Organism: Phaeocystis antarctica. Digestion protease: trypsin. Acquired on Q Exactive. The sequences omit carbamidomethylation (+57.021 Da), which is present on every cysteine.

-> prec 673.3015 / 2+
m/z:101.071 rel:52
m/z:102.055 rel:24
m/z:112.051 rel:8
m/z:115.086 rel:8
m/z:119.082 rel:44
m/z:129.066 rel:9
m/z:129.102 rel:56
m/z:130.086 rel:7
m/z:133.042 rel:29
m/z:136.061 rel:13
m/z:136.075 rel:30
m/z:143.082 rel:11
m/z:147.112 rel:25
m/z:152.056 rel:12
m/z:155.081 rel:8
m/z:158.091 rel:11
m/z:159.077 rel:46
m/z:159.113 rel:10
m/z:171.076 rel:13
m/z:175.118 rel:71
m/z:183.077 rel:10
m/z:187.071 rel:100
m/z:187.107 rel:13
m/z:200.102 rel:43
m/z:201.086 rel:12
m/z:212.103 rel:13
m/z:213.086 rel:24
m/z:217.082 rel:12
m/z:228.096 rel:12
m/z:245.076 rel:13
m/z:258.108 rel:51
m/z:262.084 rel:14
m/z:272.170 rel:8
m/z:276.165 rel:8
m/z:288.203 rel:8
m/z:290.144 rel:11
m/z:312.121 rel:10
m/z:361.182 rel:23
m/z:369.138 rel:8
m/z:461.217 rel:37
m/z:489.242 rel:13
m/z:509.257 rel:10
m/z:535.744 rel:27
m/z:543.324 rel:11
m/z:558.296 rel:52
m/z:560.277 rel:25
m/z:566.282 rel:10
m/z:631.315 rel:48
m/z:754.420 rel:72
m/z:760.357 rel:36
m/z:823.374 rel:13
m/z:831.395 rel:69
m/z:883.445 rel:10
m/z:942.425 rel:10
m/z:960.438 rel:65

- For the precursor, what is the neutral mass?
  M = (m/z − 1.00728) × 2 = 1344.588 Da.

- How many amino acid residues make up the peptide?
  Peptide length = 13 residues.

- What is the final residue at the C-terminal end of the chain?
  Arginine (R)

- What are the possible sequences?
  * DAAQEAEAAQADR, probability 0.99

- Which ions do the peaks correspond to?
  immonium Q (101.071), immonium E (102.055), int(AA-CO) (115.086), int(AA) (143.082), y1-NH3 (158.091), a2 (159.077), y1 (175.118), int(EA-H2O) (183.077), b2 (187.071), int(AQ) (200.102), int(EA) (201.086), b3 (258.108), y2 (290.144), y3 (361.182), b4-NH3 (369.138), y4 (489.242), y10-H2O 2+ (535.744), y5 (560.277), y6 (631.315), y7 (760.357), y8 (831.395), y9-H2O (942.425), y9 (960.438)

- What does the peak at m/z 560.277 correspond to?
  The identity of the m/z 560.277 peak is y5: the last 5 residues (AQADR), charge 1+.